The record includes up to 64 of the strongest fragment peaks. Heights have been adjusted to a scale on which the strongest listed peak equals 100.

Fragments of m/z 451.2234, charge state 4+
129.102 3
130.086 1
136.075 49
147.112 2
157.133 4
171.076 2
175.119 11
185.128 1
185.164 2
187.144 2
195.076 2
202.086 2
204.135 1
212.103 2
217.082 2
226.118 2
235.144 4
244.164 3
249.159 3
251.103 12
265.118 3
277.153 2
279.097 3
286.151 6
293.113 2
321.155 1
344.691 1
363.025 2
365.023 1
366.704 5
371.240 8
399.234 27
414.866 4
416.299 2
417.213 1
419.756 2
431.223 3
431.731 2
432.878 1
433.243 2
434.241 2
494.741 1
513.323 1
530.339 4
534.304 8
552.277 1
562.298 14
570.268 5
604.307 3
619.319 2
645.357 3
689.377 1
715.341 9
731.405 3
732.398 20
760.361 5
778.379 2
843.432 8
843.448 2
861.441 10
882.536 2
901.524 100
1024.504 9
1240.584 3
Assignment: RELYTDYESDNLRK, probability 0.99
Molecular formula: C77H120N22O28 | Mass error: +0.1 ppm | Intensity explained: 54% | Neutral mass: 1800.864 Da
Fragment matches:
147.112	y1
416.299	y3
530.339	y4
732.398	y6
366.704	y6^2
861.441	y7
431.223	y7^2
1024.504	y8
570.268	y9^2
1240.584	y10
286.151	b2
399.234	b3
562.298	b4
778.379	b6
129.102	y1-H2O
130.086	y1-NH3
843.432	y7-H2O
760.361	b6-H2O
371.240	a3
534.304	a4
217.082	int TD
249.159	int LY-CO
251.103	int DY-CO
265.118	int YT
277.153	int LY
279.097	int DY
293.113	int YE
136.075	imm Y

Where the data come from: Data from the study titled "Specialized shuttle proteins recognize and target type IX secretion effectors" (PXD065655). Material from Flavobacterium johnsoniae was analysed. Conditions of this sample: strain: CJ1827 (streptomycin-resistant derivative of ATCC 17061); material: cell lysate; medium: Casitone Yeast Extract (CYE); extract: anti-GFP co-immunoprecipitation after DSSO cross-linking. Proteins were digested with trypsin. The mass spectrometer used for acquisition was Q Exactive Plus. Charge deconvolution was applied to those fragments whose charge was readable.